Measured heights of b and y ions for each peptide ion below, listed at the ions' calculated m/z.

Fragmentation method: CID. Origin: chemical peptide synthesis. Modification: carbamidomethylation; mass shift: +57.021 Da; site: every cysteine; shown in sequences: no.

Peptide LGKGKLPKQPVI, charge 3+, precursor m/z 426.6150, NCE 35
132.102   8 y1
299.208   8 b3
341.218   13 y6(2+)
347.734   6 b7(2+)
356.229   4 b4
397.760   8 y7(2+)
411.782   25 b8(2+)
475.811   8 b9(2+)
484.324   4 b5
490.319   4 y9(2+)
524.337   9 b10(2+)
554.366   9 y10(2+)
573.872   100 b11(2+)
582.877   9 y11(2+)
597.408   4 b6
681.429   6 y6

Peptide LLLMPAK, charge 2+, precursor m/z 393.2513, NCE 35
227.175   39 b2
315.203   4 y3
336.709   1 y6(2+)
340.259   5 b3
446.243   10 y4
471.300   1 b4
559.327   100 y5
672.411   4 y6

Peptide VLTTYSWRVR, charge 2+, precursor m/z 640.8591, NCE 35
213.160   18 b2
274.187   16 y2
314.207   11 b3
352.204   6 y5(2+)
415.255   3 b4
430.288   11 y3
433.735   16 y6(2+)
484.259   21 y7(2+)
504.269   4 b8(2+)
534.783   100 y8(2+)
553.803   3 b9(2+)
578.318   6 b5
591.325   61 y9(2+)
616.368   28 y4
665.350   2 b6
703.400   43 y5
851.430   6 b7
866.463   30 y6
967.511   20 y7
1007.531   52 b8
1068.558   34 y8
1106.599   67 b9
1181.643   2 y9

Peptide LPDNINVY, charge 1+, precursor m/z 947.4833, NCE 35
326.171   2 b3
395.193   4 y3
440.214   23 b4
508.277   7 y4
553.298   33 b5
622.320   8 y5
667.341   21 b6
766.409   100 b7
834.399   10 y7

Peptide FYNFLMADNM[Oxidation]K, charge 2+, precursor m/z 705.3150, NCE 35
294.148   3 y2
311.139   13 b2
408.191   17 y3
425.182   20 b3
493.228   4 y8(2+)
523.218   35 y4
550.249   11 y9(2+)
572.250   28 b4
594.255   59 y5
631.781   7 y10(2+)
685.334   37 b5
725.296   100 y6
816.375   24 b6
838.380   71 y7
887.412   15 b7
985.448   41 y8
1002.439   15 b8
1099.491   60 y9
1116.482   3 b9
1262.554   4 y10
1263.517   6 b10

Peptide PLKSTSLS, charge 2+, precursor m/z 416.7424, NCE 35
211.144   23 b2
219.134   9 y2
306.166   2 y3
307.679   3 b6(2+)
339.239   14 b3
364.221   100 b7(2+)
407.214   92 y4
426.271   3 b4
494.246   3 y5
527.319   9 b5
614.351   20 b6
622.341   83 y6
727.435   37 b7
735.425   26 y7

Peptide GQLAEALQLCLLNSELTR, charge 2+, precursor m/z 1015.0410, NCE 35
370.208   2 b4
389.251   12 y3
499.251   3 b5
518.293   9 y4
553.287   4 y9(2+)
570.288   9 b6
605.325   26 y5
609.829   3 y10(2+)
673.858   1 y11(2+)
683.372   24 b7
719.368   85 y6
730.401   1 y12(2+)
765.919   2 y13(2+)
811.431   25 b8
830.440   2 y14(2+)
832.452   39 y7
865.959   4 y15(2+)
922.501   7 y16(2+)
924.515   54 b9
945.536   42 y8
986.530   15 y17(2+)
1084.546   21 b10
1105.567   100 y9
1197.630   24 b11
1218.651   69 y10
1310.714   53 b12
1346.710   59 y11
1424.757   15 b13
1459.794   23 y12
1511.789   8 b14
1530.831   17 y13
1640.831   7 b15
1659.873   7 y14
1730.911   2 y15
1753.915   8 b16
1854.963   7 b17

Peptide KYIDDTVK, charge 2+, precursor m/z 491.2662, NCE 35
147.113   5 y1
246.181   2 y2
292.166   5 b2
347.229   23 y3
405.250   4 b3
427.219   1 y7(2+)
462.256   25 y4
520.277   16 b4
577.283   13 y5
635.304   16 b5
690.367   55 y6
736.351   3 b6
835.420   14 b7
853.430   100 y7

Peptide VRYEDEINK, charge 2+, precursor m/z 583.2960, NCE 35
256.177   4 b2
261.156   27 y2
274.645   2 b4(2+)
374.240   16 y3
396.680   1 b6(2+)
419.240   2 b3
453.222   3 b7(2+)
455.711   1 y7(2+)
503.282   67 y4
510.243   2 b8(2+)
533.762   2 y8(2+)
548.283   16 b4
618.309   7 y5
663.310   100 b5
747.352   2 y6
792.352   65 b6
905.436   80 b7
910.415   15 y7
1019.479   44 b8

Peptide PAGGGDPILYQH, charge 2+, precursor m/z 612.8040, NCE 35
226.119   3 b3
283.140   2 b4
284.135   4 y2
340.162   5 b5
385.713   2 y6(2+)
443.227   3 y7(2+)
447.199   19 y3
455.188   82 b6
471.738   5 y8(2+)
528.759   4 y10(2+)
552.241   2 b7
560.283   21 y4
564.278   5 y11(2+)
665.325   13 b8
673.367   1 y5
770.420   100 y6
778.409   23 b9
885.446   5 y7
941.473   16 b10
942.468   12 y8
999.489   6 y9
1056.511   52 y10
1069.531   27 b11
1127.548   12 y11

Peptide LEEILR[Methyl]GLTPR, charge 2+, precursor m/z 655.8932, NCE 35
243.134   11 b2
272.172   9 y2
357.224   3 y6(2+)
372.177   15 b3
373.219   6 y3
413.767   4 y7(2+)
470.309   45 y8(2+)
485.261   10 b4
486.303   6 y4
520.311   2 b9(2+)
534.830   100 y9(2+)
543.325   51 y5
598.345   5 b5
599.351   5 y10(2+)
713.442   2 y6
768.461   9 b6
825.483   3 b7
826.526   1 y7
938.567   12 b8
939.610   3 y8
1039.615   32 b9
1136.667   4 b10

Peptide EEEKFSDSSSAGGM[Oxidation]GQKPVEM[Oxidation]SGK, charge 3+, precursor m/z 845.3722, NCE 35
333.660   4 y6(2+)
388.135   4 b3
438.202   9 y4
516.230   4 b4
567.244   9 y5
627.760   9 b12(2+)
663.298   9 b5
669.313   17 y13(2+)
704.832   4 y14(2+)
748.348   13 y15(2+)
763.365   57 y7
791.864   22 y16(2+)
835.380   65 y17(2+)
865.357   17 b7
891.460   13 y8
892.893   17 y18(2+)
936.409   83 y19(2+)
984.436   4 b19(2+)
1009.943   100 y20(2+)
1039.422   4 b9
1073.991   17 y21(2+)
1076.541   4 y10
1138.512   4 y22(2+)
1165.991   4 b22(2+)
1194.502   9 b23(2+)

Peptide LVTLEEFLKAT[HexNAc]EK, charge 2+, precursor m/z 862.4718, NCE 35
276.155   11 y2
314.207   29 b3
427.292   14 b4
520.287   2 y7(2+)
537.316   3 b9(2+)
556.334   25 b5
572.834   2 b10(2+)
580.282   34 y3
649.330   10 y9(2+)
651.320   100 y4
685.377   32 b6
705.872   26 y10(2+)
756.396   44 y11(2+)
779.415   67 y5
789.419   4 b12(2+)
805.930   10 y12(2+)
832.445   45 b7
892.499   35 y6
945.529   78 b8
1039.567   42 y7
1073.624   100 b9
1144.661   98 b10
1168.610   51 y8
1297.652   40 y9
1410.736   3 y10
1448.788   6 b11
1511.784   10 y11
1577.831   16 b12

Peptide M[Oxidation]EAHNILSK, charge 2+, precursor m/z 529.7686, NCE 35
234.145   59 y2
277.085   27 b2
347.229   41 y3
348.122   41 b3
356.658   18 b6(2+)
391.730   45 y7(2+)
456.251   14 y8(2+)
460.313   18 y4
485.181   32 b4
574.356   50 y5
599.224   18 b5
711.415   100 y6
712.308   77 b6
782.452   91 y7
825.392   77 b7
911.495   18 y8
912.424   36 b8